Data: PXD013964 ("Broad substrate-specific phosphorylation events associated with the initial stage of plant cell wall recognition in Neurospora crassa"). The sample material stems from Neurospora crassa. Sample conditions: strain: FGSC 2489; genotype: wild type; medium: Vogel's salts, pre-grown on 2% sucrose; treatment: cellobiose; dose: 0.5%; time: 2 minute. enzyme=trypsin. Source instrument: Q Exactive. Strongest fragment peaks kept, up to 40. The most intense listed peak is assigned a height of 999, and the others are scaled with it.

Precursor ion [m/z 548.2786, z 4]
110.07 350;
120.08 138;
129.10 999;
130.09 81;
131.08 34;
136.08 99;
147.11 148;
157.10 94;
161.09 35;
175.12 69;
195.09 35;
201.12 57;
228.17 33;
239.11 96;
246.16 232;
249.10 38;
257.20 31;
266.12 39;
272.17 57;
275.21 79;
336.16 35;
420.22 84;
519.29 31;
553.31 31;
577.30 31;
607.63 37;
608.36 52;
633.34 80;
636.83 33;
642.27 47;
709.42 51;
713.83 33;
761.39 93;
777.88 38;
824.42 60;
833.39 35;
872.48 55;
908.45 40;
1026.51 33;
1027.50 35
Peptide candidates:
* GVITHQGASADSGHYTAYVKK 90%
PTMs: none
Chemical formula: C96H148N28O31
Monoisotopic mass: 2189.0865 Da
Cleavages seen: 7 of 20
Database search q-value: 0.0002
Species: Neurospora crassa
Order not fixed by the main ion series: G1-V2, I3-Q6, G7-D11, S12-H14, T16-V19
Peaks accounted for:
H immonium: 110.07
a2: 129.10
y1-NH3: 130.09
Y immonium: 136.08
y1: 147.11
b2: 157.10
internal-GH: 195.09
internal-VK: 228.17
internal-TH: 239.11
y2-H2O: 257.20
internal-HQ: 266.12
y2: 275.21
internal-YTA: 336.16
y10²⁺: 577.30
y6: 709.42
y15²⁺: 777.88
y16-NH3²⁺: 833.39
y7: 872.48